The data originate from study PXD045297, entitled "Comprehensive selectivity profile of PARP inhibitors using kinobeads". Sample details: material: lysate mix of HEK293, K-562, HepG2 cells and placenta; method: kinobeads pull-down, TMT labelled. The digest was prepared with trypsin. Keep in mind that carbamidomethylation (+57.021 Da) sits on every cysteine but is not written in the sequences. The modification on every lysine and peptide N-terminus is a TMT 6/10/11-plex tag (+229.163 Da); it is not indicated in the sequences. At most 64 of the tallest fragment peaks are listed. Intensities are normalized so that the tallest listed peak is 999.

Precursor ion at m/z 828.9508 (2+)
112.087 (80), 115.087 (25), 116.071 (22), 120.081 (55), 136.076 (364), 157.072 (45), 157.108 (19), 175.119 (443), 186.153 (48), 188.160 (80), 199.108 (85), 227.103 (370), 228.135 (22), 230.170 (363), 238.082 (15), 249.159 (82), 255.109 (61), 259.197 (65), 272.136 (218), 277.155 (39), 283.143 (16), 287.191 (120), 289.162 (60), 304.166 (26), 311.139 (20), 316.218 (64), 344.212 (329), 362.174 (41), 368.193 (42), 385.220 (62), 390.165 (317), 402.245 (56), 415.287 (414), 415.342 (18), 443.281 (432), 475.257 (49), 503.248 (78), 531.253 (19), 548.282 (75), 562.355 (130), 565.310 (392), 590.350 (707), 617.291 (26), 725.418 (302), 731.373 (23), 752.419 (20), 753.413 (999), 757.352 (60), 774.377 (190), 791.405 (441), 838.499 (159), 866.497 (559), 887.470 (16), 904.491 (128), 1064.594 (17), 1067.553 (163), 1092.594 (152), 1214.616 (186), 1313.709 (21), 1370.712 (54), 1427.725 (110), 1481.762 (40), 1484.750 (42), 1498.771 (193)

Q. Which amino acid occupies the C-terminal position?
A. Arginine (R)

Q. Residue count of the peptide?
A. Length: 12 residues.

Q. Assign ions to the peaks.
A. 175.119: y1 | 289.162: y2 | 402.245: y3 | 565.310: y4 | 791.405: y6 | 904.491: y7 | 1067.553: y8 | 1214.616: y9 | 1370.712: y11 | 287.191: b1 | 344.212: b2 | 443.281: b3 | 590.350: b4 | 753.413: b5 | 866.497: b6 | 1092.594: b8 | 157.108: y1-H2O | 272.136: y2-NH3 | 385.220: y3-NH3 | 548.282: y4-NH3 | 774.377: y6-NH3 | 887.470: y7-NH3 | 259.197: a1 | 316.218: a2 | 415.287: a3 | 562.355: a4 | 725.418: a5 | 838.499: a6 | 1064.594: a8 | 199.108: int(PE-CO) | 227.103: int(PE) | 228.135: int(LN) | 249.159: int(YI-CO) | 277.155: int(YI) | 283.143: int(FY-CO) | 304.166: int(GVF) | 311.139: int(FY) | 390.165: int(PEY) | 503.248: int(YIPE) | 617.291: int(PEYLN) | 112.087: R-NH3 immonium | 120.081: F immonium | 136.076: Y immonium | 230.170: cleaved tag

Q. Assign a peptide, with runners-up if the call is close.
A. GGVFYIPEYLNR (confidence 99%)

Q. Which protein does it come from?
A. 5'-AMP-activated protein kinase catalytic subunit alpha-2 (PRKAA2, P54646), residues 228 to 239.

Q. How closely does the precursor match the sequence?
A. With a calculated m/z of 828.9510, the error comes to -0.2 ppm.

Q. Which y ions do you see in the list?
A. y1, y2, y3, y4, y6, y7, y8, y9 and y11.

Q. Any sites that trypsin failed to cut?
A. No missed sites.